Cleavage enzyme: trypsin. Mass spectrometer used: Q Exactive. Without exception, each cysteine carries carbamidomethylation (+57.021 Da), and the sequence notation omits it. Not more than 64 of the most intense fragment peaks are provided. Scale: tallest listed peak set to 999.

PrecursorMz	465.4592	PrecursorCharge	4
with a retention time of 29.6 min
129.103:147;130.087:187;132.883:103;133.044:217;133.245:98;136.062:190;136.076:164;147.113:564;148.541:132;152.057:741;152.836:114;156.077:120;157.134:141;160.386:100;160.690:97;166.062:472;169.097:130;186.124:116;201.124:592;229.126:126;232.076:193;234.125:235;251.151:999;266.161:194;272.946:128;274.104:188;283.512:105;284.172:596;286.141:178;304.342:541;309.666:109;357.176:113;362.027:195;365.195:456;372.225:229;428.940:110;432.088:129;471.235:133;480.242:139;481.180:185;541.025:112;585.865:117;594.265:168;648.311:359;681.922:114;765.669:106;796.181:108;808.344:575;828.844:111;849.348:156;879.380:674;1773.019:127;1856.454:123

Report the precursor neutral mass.
Taking the proton mass 1.00728 off the m/z and then multiplying by 4 gives 1857.808 Da.

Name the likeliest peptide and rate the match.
{"IHNNDTGDIACNSYHK": 0.99}

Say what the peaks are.
  129.103 y1-H2O
  130.087 y1-NH3
  133.044 Imm-C(cam)
  136.076 Imm-Y
  147.113 y1
  251.151 b2
  266.161 y2-H2O
  274.104 internal-DTG
  284.172 y2
  286.141 internal-GDI
  357.176 internal-GDIA
  365.195 b3
  481.180 internal-HNND
  594.265 b5
  648.311 y5
  808.344 y6
  849.348 b8-H2O
  879.380 y7

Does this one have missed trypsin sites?
No missed sites.

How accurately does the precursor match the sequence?
m/z calculated: 465.4589. Resulting error: +0.7 ppm.

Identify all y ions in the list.
y1, y2, y5, y6 and y7.

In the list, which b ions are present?
b2, b3 and b5.